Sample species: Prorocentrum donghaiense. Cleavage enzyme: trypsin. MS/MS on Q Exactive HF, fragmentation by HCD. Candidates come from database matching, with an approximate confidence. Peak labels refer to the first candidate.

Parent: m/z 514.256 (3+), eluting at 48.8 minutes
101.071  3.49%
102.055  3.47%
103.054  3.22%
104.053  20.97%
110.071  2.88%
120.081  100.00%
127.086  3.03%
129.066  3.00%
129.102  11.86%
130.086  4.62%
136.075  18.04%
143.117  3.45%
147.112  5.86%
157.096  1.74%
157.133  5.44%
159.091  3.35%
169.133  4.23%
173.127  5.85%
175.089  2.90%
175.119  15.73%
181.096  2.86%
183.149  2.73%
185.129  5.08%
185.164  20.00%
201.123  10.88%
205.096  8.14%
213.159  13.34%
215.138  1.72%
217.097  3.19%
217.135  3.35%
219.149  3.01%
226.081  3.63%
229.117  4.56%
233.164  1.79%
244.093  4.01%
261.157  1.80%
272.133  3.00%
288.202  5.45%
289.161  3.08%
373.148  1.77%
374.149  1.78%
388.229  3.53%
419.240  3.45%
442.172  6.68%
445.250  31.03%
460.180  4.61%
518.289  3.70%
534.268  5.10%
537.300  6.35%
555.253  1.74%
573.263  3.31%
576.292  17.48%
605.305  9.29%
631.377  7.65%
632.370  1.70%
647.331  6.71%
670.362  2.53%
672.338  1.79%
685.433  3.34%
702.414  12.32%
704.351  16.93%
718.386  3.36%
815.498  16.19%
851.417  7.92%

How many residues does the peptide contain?
14 amino acid residues.

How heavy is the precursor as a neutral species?
In daltons, 1539.746, from (m/z − 1.00728) × 3.

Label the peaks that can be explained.
y1 +R: 175.119
y2 +N: 289.161
y3 +V: 388.229
y4 +G: 445.250
y5 +M: 576.292
y6 +A: 647.331
y7 +G: 704.351
y8 +F: 851.417
b2 +EN: 244.093
y2-NH3: 272.133
b2-H2O: 226.081
b3-H2O: 373.148
b4-H2O: 460.180
b5-H2O: 573.263
b6-H2O: 672.338
a1: 102.055
internal-GA-CO: 101.071
internal-GA: 129.066
internal-GV-CO: 129.102
internal-GV: 157.096
internal-SI-CO: 173.127
internal-IV-CO: 185.164
internal-SI: 201.123
internal-FG: 205.096
internal-IV: 213.159
imm. M: 104.053
imm. F: 120.081

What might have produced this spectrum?
ENFSIVFGAMGVNR (almost certain, 99%)

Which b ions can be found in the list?
b2.

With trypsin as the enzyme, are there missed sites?
None.

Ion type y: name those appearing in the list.
y1, y2, y3, y4, y5, y6, y7 and y8.

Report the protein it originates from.
Vacuolar proton pump subunit B (PCOR1329_LOCUS85538, A0ABN9YG72, Prorocentrum cordatum), residues 199 to 212.